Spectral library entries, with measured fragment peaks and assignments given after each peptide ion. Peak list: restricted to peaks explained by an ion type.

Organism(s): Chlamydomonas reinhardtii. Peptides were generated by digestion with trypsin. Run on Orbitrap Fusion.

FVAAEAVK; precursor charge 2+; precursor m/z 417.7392
687.403 ... 13 y7
588.334 ... 98 y6
517.298 ... 15 y5
446.261 ... 8 y4
428.249 ... 4 y4-H2O
371.191 ... 9 internal VAAE
343.160 ... 36 internal AAEA
317.218 ... 10 y3
272.124 ... 24 internal AAE
247.143 ... 18 b2
246.181 ... 18 y2
219.149 ... 100 a2
171.113 ... 5 internal VA
147.113 ... 11 y1
143.118 ... 6 internal VA-CO
143.081 ... 11 internal AA
129.102 ... 7 y1-H2O
120.081 ... 99 F immonium
115.087 ... 6 internal AA-CO
Probability: 0.99

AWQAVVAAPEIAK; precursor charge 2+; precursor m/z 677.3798
1096.633 ... 29 y11
968.577 ... 48 y10
897.540 ... 78 y9
798.470 ... 87 y8
699.404 ... 100 y7
628.366 ... 64 y6
557.328 ... 98 y5
556.288 ... 30 b5
539.817 ... 37 y11-H2O++
528.291 ... 31 a5
386.181 ... 62 b3
258.123 ... 55 b2
159.091 ... 27 W immonium
147.113 ... 60 y1
130.086 ... 26 y1-NH3
Probability: 0.99